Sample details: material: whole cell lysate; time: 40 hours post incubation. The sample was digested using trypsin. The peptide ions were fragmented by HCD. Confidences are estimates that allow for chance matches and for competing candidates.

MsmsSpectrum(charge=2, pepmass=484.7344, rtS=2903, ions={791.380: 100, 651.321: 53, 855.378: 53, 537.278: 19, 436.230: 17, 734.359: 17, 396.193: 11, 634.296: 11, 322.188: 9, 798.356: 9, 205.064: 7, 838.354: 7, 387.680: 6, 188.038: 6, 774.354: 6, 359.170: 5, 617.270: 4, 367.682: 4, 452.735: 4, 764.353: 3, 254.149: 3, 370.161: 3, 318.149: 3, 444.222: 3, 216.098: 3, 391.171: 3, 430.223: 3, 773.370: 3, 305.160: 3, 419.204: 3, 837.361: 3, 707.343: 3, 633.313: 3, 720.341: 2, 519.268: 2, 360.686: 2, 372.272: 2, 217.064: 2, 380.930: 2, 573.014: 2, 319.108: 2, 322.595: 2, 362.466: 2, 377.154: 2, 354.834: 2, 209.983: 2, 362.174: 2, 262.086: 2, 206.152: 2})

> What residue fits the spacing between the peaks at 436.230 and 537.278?
Observed 101.048, residue mass 101.048, matched to threonine (T).

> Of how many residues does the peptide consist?
It contains 8 residues.

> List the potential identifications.
- IGM[Oxidation]NTNFR, 99%

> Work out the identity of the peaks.
GM[Oxidation] internal (205.064), NT internal (216.098), b3-CH4SO (254.149), M[Oxidation]N internal (262.086), y2-NH3 (305.160), b3 (318.149), GM[Oxidation]N internal (319.108), y2 (322.188), y6-NH3(2+) (391.171), y3-NH3 (419.204), y3 (436.230), parent-CH4SO(2+) (452.735), y4-H2O (519.268), y4 (537.278), y5-H2O (633.313), y5-NH3 (634.296), y5 (651.321), y6-CH4SO (734.359), y7-CH4SO (791.380), y6 (798.356), y7-H2O (837.361), y7-NH3 (838.354), y7 (855.378)

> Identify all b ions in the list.
b3.